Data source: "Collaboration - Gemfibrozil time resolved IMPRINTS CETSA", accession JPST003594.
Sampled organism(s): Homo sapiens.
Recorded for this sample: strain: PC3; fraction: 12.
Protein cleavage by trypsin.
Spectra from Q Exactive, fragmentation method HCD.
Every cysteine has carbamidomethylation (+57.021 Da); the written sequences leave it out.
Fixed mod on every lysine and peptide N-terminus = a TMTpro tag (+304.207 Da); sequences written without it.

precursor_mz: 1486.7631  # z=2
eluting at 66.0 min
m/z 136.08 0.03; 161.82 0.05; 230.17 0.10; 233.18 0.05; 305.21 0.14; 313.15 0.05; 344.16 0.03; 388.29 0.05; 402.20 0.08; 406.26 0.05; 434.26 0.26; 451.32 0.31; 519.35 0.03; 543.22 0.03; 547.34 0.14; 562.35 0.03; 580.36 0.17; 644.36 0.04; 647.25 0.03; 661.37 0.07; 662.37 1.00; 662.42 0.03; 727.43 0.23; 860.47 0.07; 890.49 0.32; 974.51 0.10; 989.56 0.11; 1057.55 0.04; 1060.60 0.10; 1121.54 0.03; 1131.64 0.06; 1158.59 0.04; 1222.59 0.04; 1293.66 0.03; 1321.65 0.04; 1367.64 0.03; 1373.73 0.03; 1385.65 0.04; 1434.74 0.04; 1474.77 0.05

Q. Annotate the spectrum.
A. 451.32 (y1); 580.36 (y2); 727.43 (y3); 890.49 (y4); 989.56 (y5); 1060.60 (y6); 1131.64 (y7); 1373.73 (y9); 1474.77 (y10); 434.26 (b1); 547.34 (b2); 662.37 (b3); 860.47 (b5); 974.51 (b6); 1121.54 (b7); 1222.59 (b8); 1385.65 (b9); 562.35 (y2-18); 644.36 (b3-18); 1057.55 (b7-64); 1158.59 (b8-64); 1321.65 (b9-64); 1367.64 (b9-18); 1434.74 (b10-64); 406.26 (a1); 519.35 (a2); 313.15 (internal-PTN); 344.16 (internal-TNQ); 136.08 (imm Y); 305.21 (intact tag)

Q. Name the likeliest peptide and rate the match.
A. ELDPTNM[Oxidation]TYITNQAAVYFEK (confidence 99%)

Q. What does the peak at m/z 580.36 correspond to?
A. m/z 580.36 corresponds to y2, i.e. the last 2 residues (EK), charge 1+.

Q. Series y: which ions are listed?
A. y1, y2, y3, y4, y5, y6, y7, y9 and y10.